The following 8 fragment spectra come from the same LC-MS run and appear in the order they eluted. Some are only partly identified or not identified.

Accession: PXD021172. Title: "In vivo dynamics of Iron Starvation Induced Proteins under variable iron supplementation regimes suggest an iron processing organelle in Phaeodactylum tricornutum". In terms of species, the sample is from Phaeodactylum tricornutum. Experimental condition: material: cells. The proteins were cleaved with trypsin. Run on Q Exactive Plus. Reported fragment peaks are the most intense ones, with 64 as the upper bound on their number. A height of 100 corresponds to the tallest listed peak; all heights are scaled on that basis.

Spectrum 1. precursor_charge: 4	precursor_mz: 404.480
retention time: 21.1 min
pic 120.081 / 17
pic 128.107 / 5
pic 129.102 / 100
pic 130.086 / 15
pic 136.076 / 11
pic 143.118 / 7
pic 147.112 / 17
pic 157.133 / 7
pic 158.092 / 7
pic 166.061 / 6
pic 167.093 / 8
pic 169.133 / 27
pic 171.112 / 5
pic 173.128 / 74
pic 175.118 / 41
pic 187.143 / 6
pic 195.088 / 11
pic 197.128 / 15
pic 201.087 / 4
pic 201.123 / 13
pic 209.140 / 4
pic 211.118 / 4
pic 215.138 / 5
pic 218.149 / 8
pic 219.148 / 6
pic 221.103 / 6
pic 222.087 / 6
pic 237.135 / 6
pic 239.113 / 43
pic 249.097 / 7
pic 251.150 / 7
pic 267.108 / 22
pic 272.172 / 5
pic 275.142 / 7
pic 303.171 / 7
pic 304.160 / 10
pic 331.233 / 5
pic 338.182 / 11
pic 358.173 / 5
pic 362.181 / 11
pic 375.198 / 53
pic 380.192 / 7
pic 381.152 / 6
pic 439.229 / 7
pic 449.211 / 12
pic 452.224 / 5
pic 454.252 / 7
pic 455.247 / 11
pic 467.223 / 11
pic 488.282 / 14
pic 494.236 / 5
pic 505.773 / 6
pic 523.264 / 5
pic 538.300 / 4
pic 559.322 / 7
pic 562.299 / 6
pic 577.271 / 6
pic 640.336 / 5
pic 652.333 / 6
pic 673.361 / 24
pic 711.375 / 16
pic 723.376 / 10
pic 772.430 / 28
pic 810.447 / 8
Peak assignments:
147.112	y1 +K
218.149	y2 +A
331.233	y3 +L
640.336	y5 +DH(+57.02)
711.375	y6 +A
810.447	y7 +V
454.252	y8²⁺ +P
303.171	y8³⁺
267.108	b2 +HE
380.192	b3 +L
467.223	b4 +S
488.282	b9²⁺
129.102	y1-H2O
130.086	y1-NH3
201.123	y2-NH3
249.097	b2-H2O
362.181	b3-H2O
449.211	b4-H2O
562.299	b5-H2O
239.113	a2
439.229	a4
381.152	ADH(+57.02) internal
494.236	ADH(+57.02)L internal
577.271	PVADH(+57.02) internal
Best candidate: HELSLKPVADH(+57.02)LAK [possible] or HELSLKPVAD(+57.02)HLAK [unlikely]
Same sequence; the site is what is uncertain.

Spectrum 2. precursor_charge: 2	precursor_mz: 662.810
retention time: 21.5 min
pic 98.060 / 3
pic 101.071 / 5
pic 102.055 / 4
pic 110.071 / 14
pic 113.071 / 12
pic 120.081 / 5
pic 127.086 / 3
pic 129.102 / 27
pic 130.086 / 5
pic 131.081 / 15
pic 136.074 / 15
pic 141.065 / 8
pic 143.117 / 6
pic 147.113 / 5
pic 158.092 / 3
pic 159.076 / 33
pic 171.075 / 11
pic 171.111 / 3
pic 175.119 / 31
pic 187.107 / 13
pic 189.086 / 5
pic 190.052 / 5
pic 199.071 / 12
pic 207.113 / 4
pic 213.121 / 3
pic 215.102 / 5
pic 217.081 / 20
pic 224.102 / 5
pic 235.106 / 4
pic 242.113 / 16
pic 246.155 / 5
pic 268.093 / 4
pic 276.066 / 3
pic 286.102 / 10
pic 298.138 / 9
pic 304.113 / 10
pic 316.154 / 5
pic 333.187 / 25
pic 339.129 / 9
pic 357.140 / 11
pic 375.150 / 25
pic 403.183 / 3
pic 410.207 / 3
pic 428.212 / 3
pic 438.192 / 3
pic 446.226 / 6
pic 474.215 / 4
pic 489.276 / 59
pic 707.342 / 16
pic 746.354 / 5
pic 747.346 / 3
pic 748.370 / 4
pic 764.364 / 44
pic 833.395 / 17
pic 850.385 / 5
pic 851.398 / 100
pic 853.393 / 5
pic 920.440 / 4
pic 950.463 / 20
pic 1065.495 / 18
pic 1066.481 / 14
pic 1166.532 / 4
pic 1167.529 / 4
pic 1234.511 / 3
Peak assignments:
175.119	y1 +R
246.155	y2 +A
333.187	y3 +S
489.276	y5 +GV
707.342	y6 +W(+31.99)
764.364	y7 +G
851.398	y8 +S
950.463	y9 +V
1065.495	y10 +D
1166.532	y11 +T
159.076	b2 +AS
375.150	b4 +TD
474.215	b5 +V
158.092	y1-NH3
746.354	y7-H2O
747.346	y7-NH3
141.065	b2-H2O
242.113	b3-H2O
357.140	b4-H2O
131.081	a2
446.226	a5
171.075	ST-H2O internal
187.107	VS internal
189.086	ST internal
199.071	TD-H2O internal
215.102	DV internal
217.081	TD internal
286.102	STD-H2O internal
304.113	STD internal
403.183	STDV internal
1167.529	y11 isotope
Best candidate: ASTDVSGW(+31.99)GVSAR [probable]
Formula: C54H85N17O22
Taxon: Phaeodactylum tricornutum

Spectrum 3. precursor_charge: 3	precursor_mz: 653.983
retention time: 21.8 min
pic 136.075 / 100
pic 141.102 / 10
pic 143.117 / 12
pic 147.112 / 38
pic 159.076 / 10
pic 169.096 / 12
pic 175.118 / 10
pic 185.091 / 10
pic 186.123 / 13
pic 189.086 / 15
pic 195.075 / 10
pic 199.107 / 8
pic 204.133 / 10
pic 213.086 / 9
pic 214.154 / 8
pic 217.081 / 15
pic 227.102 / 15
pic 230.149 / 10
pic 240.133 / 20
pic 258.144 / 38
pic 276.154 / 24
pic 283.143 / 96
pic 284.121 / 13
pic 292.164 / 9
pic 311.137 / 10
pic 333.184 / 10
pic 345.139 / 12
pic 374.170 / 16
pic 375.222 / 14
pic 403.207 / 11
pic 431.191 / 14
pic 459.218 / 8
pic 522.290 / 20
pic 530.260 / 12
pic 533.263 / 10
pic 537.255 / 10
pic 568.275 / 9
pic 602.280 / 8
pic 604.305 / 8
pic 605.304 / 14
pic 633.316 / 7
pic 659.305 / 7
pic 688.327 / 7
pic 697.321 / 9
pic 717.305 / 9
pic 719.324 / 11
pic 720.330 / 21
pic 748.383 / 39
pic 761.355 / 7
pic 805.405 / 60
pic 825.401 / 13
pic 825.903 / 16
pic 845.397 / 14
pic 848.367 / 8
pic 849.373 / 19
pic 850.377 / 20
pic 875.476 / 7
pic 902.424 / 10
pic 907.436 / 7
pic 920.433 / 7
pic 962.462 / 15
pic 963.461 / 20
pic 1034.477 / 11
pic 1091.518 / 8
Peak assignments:
147.112	y1 +K
276.154	y2 +E
375.222	y3 +V
522.290	y4 +F
805.405	y6 +PE(+57.02)
403.207	y6²⁺
920.433	y7 +D
1034.477	y8 +N
761.355	y12²⁺
825.401	y13²⁺ +K
311.137	b2 +FY
568.275	b4 +KE
697.321	b5 +E
258.144	y2-H2O
902.424	y7-H2O
283.143	a2
185.091	DP-CO internal
213.086	DP internal
230.149	TK internal
284.121	PE(+57.02) internal
292.164	YK internal
431.191	PE(+57.02)F internal
459.218	TKND internal
530.260	PE(+57.02)FV internal
659.305	PE(+57.02)FVE internal
136.075	Y immonium
825.903	y13²⁺ isotope
Best candidate: FYKEETKNDPE(+57.02)FVEK [possible] or FYKEETKND(+57.02)PEFVEK [unlikely]
Same sequence; the site is what is uncertain.

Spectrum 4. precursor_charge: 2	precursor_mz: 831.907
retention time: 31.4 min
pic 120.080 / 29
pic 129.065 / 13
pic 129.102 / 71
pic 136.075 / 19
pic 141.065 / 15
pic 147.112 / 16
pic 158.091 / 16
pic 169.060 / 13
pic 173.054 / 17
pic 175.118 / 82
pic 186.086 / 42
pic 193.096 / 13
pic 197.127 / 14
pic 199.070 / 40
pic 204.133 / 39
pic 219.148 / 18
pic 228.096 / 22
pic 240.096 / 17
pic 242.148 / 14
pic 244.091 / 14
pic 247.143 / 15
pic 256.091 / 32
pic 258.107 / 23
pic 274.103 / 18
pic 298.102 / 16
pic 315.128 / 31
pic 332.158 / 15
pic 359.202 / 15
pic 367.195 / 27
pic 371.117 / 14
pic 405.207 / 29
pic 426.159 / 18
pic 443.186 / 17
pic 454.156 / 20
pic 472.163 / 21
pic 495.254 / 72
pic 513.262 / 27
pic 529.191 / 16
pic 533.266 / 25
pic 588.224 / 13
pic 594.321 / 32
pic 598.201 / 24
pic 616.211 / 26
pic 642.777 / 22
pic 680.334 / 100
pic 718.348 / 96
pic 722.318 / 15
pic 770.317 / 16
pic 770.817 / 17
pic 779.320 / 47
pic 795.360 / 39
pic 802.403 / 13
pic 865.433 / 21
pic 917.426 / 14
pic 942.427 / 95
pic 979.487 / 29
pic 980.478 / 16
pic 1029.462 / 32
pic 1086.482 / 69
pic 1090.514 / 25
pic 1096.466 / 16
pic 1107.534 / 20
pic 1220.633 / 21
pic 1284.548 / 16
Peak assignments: none
Best candidate: no peptide assigned

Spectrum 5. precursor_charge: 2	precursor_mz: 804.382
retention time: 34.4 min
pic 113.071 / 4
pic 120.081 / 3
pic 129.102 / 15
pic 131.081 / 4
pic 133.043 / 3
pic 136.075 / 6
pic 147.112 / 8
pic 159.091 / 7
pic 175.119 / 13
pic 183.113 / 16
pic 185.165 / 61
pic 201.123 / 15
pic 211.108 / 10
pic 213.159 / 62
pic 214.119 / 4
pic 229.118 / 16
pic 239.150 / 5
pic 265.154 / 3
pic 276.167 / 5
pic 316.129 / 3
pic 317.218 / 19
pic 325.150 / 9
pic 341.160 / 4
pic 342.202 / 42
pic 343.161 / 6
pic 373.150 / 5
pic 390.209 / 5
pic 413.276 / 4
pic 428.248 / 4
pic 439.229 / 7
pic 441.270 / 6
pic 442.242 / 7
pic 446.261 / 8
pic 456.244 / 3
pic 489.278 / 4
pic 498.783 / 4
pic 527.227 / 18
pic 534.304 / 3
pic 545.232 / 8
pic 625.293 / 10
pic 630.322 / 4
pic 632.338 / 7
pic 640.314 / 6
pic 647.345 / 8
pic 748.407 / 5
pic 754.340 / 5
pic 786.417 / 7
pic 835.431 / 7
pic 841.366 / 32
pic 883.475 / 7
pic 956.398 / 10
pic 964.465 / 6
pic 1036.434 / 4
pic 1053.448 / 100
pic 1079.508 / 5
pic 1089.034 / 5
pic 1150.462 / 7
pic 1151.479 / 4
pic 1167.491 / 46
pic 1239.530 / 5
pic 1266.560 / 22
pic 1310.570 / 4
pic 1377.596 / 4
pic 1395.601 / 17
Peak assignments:
175.119	y1 +R
276.167	y2 +T
439.229	y3 +Y
625.293	y4 +E(+57.02)
754.340	y5 +E
841.366	y6 +S
956.398	y7 +D
1053.448	y8 +P
527.227	y8²⁺
1167.491	y9 +N
1266.560	y10 +V
1395.601	y11 +E
213.159	b2 +LV
342.202	b3 +E
441.270	b4 +V
1150.462	y9-NH3
1377.596	y11-H2O
185.165	a2
413.276	a4
201.123	VE-CO internal
211.108	VE-H2O internal
214.119	VN internal
229.118	VE internal
325.150	EVN-H2O internal
343.161	EVN internal
136.075	Y immonium
Best candidate: LVEVNPDSEE(+57.02)YTR [likely]

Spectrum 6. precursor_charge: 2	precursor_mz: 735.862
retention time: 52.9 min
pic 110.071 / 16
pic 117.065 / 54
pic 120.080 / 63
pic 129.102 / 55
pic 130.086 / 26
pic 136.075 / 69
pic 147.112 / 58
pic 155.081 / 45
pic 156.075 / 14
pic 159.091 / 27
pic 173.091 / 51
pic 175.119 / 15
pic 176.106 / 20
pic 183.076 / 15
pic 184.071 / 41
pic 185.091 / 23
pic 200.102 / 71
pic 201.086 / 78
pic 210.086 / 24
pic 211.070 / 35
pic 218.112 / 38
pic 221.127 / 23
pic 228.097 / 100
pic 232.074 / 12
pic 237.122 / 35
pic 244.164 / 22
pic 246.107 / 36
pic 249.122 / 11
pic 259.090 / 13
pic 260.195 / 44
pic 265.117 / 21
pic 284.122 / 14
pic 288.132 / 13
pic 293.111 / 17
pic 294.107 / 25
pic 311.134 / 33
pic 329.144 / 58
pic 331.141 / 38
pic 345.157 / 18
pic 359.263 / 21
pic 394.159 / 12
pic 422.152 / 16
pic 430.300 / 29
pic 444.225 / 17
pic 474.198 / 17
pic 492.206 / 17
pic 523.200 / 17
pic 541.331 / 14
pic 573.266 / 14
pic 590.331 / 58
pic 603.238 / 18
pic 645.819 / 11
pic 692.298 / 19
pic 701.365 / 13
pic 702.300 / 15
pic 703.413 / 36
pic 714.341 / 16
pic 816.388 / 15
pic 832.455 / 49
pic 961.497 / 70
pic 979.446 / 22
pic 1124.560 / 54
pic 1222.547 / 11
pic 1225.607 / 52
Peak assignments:
147.112	y1 +K
260.195	y2 +I
359.263	y3 +V
430.300	y4 +A
590.331	y5 +C(+57.02)
703.413	y6 +I
832.455	y7 +E
961.497	y8 +E
1124.560	y9 +Y
1225.607	y10 +T
246.107	b2 +(+57.02)-ST
129.102	y1-H2O
130.086	y1-NH3
228.097	b2-H2O
329.144	b3-H2O
492.206	b4-H2O
117.065	a1
218.112	a2
232.074	C(+57.02)A internal
237.122	TY-CO internal
259.090	EE internal
265.117	TY internal
293.111	YE internal
331.141	C(+57.02)AV internal
345.157	IC(+57.02)A internal
394.159	TYE internal
422.152	YEE internal
444.225	IC(+57.02)AV internal
474.198	EIC(+57.02)A internal
523.200	TYEE internal
136.075	Y immonium
Best candidate: (+57.02)-STTYEEIC(+57.02)AVIK [likely]

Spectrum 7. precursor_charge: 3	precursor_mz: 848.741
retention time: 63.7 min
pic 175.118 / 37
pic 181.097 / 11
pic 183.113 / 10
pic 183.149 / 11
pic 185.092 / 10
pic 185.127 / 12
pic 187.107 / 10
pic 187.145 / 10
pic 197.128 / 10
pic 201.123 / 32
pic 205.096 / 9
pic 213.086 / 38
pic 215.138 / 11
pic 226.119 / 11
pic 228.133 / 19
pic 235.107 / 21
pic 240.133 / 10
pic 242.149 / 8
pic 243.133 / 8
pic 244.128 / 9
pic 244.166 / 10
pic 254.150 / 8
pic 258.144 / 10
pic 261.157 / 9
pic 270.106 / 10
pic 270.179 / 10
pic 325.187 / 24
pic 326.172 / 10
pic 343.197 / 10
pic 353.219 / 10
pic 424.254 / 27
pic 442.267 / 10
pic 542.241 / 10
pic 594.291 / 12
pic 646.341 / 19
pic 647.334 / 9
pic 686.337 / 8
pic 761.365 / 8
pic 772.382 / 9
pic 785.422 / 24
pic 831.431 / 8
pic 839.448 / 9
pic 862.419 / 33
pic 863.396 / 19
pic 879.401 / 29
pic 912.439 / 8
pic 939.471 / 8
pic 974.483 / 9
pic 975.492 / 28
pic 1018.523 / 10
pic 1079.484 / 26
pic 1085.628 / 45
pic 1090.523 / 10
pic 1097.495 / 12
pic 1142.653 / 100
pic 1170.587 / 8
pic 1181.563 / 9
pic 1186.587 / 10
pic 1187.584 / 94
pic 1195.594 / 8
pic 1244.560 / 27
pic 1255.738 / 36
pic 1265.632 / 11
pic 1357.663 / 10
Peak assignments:
761.365	y6
862.419	y7 +T
975.492	y8 +L
1090.523	y9 +D
1187.584	y10 +P
594.291	y10²⁺
646.341	b5
863.396	b7 +GC(+57.02)
1097.495	b9 +FS
1244.560	b10 +F
1357.663	b11 +L
258.144	y2-H2O
912.439	y15-H2O²⁺
686.337	b6-NH3
1079.484	b9-H2O
325.187	LTQ-H2O internal
326.172	LPD internal
343.197	LTQ internal
Best candidate: M(+15.99)RLTQGC(+57.02)FSFLPDLTDQ(+0.98)QIEK [possible] or M(+15.99)RLTQGC(+57.02)FSFLPDLTDQQ(+0.98)IEK [possible]
Same sequence; the site is what is uncertain.
Taxon: Phaeodactylum tricornutum

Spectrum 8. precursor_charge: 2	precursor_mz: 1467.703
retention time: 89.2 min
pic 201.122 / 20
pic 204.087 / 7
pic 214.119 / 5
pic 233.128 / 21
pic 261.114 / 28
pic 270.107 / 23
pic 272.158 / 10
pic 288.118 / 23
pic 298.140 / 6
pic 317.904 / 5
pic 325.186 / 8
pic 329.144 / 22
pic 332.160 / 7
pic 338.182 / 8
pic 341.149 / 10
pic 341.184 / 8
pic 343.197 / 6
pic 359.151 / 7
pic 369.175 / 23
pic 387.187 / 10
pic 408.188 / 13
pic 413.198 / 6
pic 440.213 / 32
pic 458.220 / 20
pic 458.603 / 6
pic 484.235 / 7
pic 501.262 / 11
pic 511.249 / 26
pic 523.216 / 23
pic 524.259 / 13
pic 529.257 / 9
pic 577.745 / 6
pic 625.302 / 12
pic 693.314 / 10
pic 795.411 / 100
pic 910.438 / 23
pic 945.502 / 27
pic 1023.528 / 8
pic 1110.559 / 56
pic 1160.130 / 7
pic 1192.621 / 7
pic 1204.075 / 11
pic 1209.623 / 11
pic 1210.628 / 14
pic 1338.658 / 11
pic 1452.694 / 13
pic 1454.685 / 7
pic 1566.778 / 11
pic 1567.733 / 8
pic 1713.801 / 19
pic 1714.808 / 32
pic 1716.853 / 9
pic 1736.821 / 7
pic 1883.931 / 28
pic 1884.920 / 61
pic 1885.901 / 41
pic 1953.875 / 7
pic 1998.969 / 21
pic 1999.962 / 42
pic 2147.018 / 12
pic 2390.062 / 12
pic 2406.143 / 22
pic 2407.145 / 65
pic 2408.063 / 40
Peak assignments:
338.182	y2 +YR
524.259	y3 +W
625.302	y4 +T
795.411	y6 +GL
910.438	y7 +D
1023.528	y8 +I
1110.559	y9 +S
1209.623	y10 +V
1338.658	y11 +E
1452.694	y12 +N
1567.733	y13 +N(+0.98)
1714.808	y14 +F
1884.920	y16 +GI
1998.969	y17 +N
2406.143	y20 +PYF
288.118	b3 +ADT
387.187	b4 +V
458.220	b5 +A
529.257	b6 +A
1192.621	y10-NH3
270.107	b3-H2O
369.175	b4-H2O
440.213	b5-H2O
511.249	b6-H2O
501.262	a6
201.122	TV internal
272.158	TVA internal
332.160	APY internal
343.197	TVAA internal
408.188	PYF internal
1210.628	y10 isotope
1999.962	y17 isotope
Best candidate: ADTVAAPYFNGIFN(+0.98)NEVSIDGLTWYR [probable] or ADTVAAPYFN(+0.98)GIFNNEVSIDGLTWYR [unlikely]
Same sequence; the site is what is uncertain.
Formula: C135H192N32O42
Taxon: Phaeodactylum tricornutum